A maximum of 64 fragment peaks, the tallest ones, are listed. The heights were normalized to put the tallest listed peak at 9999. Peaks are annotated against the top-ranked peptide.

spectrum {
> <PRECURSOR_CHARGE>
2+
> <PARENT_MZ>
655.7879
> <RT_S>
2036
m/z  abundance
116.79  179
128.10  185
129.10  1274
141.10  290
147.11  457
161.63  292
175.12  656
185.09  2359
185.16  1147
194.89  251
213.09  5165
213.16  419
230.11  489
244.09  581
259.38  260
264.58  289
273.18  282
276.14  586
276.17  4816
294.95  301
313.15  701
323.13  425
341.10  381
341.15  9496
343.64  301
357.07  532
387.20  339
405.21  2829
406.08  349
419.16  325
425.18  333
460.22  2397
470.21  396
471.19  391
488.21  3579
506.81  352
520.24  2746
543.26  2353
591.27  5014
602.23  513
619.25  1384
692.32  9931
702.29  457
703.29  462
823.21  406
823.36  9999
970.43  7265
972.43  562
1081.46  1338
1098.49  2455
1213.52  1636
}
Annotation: 175.12 y1 | 185.09 a2 | 213.09 b2 | 244.09 DQ internal | 276.17 y2 | 313.15 a3 | 323.13 b3-H2O | 341.15 b3 | 387.20 y3-H2O | 405.21 y3 | 419.16 MTAD internal | 460.22 a4 | 470.21 b4-H2O | 471.19 b4-NH3 | 488.21 b4 | 520.24 y4 | 591.27 y5 | 602.23 b5-NH3 | 619.25 b5 | 692.32 y6 | 702.29 b6-H2O | 823.36 y7 | 970.43 y8 | 1081.46 y9-NH3 | 1098.49 y9 | 1213.52 y10
Top hit: PDQFMTADETR
Confidence: 0.99
Other candidates: none
Calculated monoisotopic mass: 1309.5609 Da
Error: +0.3 ppm
Intensity explained: 86%
Protein match: CD44 antigen (CD44, P16070)
Organism: Homo sapiens
Order not fixed by the main ion series: none

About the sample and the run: The sample under study is from Homo sapiens. Fragmentation method: HCD.